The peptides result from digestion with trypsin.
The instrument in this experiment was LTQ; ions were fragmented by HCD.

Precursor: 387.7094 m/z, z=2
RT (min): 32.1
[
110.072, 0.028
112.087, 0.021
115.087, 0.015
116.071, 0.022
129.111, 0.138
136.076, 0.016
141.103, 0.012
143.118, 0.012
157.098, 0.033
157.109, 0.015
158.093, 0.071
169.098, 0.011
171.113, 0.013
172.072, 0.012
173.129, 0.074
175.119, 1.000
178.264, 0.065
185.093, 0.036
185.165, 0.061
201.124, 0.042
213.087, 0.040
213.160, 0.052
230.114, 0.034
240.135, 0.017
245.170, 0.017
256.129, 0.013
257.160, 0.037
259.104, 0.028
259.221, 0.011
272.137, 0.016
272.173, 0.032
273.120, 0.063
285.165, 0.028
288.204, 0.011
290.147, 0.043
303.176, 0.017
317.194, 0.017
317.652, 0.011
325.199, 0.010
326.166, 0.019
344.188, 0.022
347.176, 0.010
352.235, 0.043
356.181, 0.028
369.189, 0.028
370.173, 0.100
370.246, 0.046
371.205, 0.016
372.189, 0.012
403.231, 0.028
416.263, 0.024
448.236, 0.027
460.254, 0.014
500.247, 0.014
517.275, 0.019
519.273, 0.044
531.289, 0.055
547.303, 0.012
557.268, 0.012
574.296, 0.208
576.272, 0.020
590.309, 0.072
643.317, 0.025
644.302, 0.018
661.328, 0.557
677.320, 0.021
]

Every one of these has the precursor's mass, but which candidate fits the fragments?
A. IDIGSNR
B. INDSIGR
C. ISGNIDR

ISGNIDR, candidate C.

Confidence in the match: 0.99
Matched peaks: 112.087 -> R-NH3 immonium, 157.109 -> y1-H2O, 158.093 -> y1-NH3, 172.072 -> int. GN, 173.129 -> a2, 175.119 -> y1, 201.124 -> b2, 240.135 -> b3-H2O, 259.104 -> int. SGN, 272.137 -> y2-H2O, 273.120 -> y2-NH3, 290.147 -> y2, 372.189 -> b4, 403.231 -> y3, 500.247 -> y4-NH3, 517.275 -> y4, 557.268 -> y5-NH3, 574.296 -> y5, 643.317 -> y6-H2O, 644.302 -> y6-NH3, 661.328 -> y6